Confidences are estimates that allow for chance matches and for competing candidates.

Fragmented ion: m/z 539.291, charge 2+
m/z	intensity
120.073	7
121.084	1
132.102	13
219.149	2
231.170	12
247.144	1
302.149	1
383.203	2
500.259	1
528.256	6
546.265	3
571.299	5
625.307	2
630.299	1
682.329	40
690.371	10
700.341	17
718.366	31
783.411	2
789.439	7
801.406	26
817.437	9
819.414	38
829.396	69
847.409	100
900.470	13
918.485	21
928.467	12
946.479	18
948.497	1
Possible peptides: {"EPRYPGFVL": "99%"}
Molecular formula: C52H76N12O13 | Calculated monoisotopic mass: 1076.5655 Da | Matched intensity: 83% | From protein: Glycerol kinase 5 (GK5, Q6ZS86) | Protein positions: 14-22 | Neutral mass: 1076.567 Da
Assigned peaks:
ion	m/z
y1	132.10
internal FV-CO	219.15
y2	231.17
internal FV	247.14
internal PGF	302.15
b3	383.20
b4-H2O	528.26
b4	546.27
internal PRYPG	571.30
b5-H2O	625.31
b6-H2O	682.33
b6	700.34
internal PRYPGF	718.37
a7	819.41
b7-H2O	829.40
b7	847.41
a8	918.49
b8-H2O	928.47
b8	946.48

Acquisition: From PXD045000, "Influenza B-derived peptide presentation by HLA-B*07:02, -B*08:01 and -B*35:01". This sample is of Homo sapiens origin. Sample details: strain: C1R.B*07:02; material: B-lymphoblastoid cells; genotype: transfected with HLA-B*07:02; treatment: uninfected; extract: HLA class I peptides immunopurified with W6/32 antibody; fraction: pool 6. Protease: none. Instrument of acquisition: Q Exactive.